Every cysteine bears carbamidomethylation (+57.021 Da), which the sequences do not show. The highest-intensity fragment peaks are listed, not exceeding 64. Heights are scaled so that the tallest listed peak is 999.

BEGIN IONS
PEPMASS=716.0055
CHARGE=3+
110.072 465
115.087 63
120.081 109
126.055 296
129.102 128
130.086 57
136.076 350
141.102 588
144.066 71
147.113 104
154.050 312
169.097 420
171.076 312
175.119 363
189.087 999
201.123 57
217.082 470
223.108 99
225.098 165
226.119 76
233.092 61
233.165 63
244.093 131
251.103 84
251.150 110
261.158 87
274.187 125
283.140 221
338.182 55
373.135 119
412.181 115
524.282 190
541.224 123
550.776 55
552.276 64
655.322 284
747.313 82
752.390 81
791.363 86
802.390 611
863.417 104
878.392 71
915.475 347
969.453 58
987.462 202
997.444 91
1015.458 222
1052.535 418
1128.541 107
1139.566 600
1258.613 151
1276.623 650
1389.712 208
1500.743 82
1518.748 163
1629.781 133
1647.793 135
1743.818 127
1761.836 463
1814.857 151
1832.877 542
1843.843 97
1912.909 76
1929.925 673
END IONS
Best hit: SEPANEELHSHLFMSYVR
Estimated probability: 0.99
Alternative assignments: none in contention
Molecular formula: C94H140N26O30S
Explained intensity: 80%
Bonds covered: 15 of 17
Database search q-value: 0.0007
Precursor neutral mass: 2144.995 Da
Stretches of unproven order: S1-E2, S15-Y16
Ion assignments: 110.072 is H immonium, 120.081 is F immonium, 136.076 is Y immonium, 141.102 is internal-PA-CO, 169.097 is internal-PA, 175.119 is y1+, 189.087 is a2+, 217.082 is b2+, 223.108 is internal-SY-CO, 225.098 is internal-HS, 233.092 is internal-SY-H2O, 233.165 is internal-LF-CO, 244.093 is internal-NE, 251.103 is internal-SY, 251.150 is internal-LH, 261.158 is internal-LF, 274.187 is y2+, 283.140 is internal-PAN, 338.182 is internal-LHS, 373.135 is internal-NEE, 412.181 is internal-EPAN, 524.282 is y4+, 541.224 is internal-PANEE, 655.322 is y5+, 802.390 is y6+, 915.475 is y7+, 1052.535 is y8+, 1139.566 is y9+, 1258.613 is y10-H2O+, 1276.623 is y10+, 1389.712 is y11+, 1500.743 is y12-H2O+, 1518.748 is y12+, 1629.781 is y13-H2O+, 1647.793 is y13+, 1743.818 is y14-H2O+, 1761.836 is y14+, 1814.857 is y15-H2O+, 1832.877 is y15+, 1912.909 is y16-NH3+, 1929.925 is y16+

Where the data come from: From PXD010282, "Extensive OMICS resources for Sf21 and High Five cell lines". The study covers Spodoptera frugiperda and Trichoplusia ni. Experimental condition: strain: Sf21; material: cells; extract: tryptic peptides, high pH reversed-phase prefractionated; method: MaxQuant Andromeda peak list, HCD FTMS. The digest was prepared with trypsin. Peaks come from MaxQuant's processed lists, in which most multiply charged fragments are given as 1+.